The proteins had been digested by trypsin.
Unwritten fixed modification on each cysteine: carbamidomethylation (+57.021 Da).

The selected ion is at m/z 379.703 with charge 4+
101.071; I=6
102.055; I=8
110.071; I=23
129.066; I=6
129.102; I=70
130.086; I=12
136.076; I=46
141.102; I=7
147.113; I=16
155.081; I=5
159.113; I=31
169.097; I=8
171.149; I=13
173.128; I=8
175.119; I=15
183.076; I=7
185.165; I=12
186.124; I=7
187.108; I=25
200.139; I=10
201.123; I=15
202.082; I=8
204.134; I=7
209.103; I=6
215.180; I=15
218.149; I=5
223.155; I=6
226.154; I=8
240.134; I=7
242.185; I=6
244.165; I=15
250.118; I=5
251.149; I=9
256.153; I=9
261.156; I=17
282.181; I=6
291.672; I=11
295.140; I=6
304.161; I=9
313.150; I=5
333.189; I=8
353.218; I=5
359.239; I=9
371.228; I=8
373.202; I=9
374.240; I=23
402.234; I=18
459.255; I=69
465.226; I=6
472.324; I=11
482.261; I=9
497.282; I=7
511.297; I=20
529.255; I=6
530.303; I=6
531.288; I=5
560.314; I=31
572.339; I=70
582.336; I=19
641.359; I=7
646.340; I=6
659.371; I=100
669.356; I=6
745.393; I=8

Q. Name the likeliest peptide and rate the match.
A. LKEAQSNYAHLGGK (almost certain)

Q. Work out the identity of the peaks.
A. y1-H2O (129.10) | imm(Y) (136.08) | y2-NH3 (187.11) | y4 (374.24) | imm(H) (110.07) | y5 (511.30) | y6 (582.34) | y3 (261.16) | y1 (147.11) | y1-NH3 (130.09) | y6++ (291.67) | y7++ (373.20) | y5++ (256.15) | y7 (745.39) | b3 (371.23) | imm(E) (102.06) | y2 (204.13) | y2-H2O (186.12) | y10-NH3++ (529.26) | y9-NH3++ (465.23) | imm(Q) (101.07) | b2 (242.19) | b3-H2O (353.22)

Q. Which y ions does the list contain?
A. y1, y2, y3, y4, y5, y6 and y7.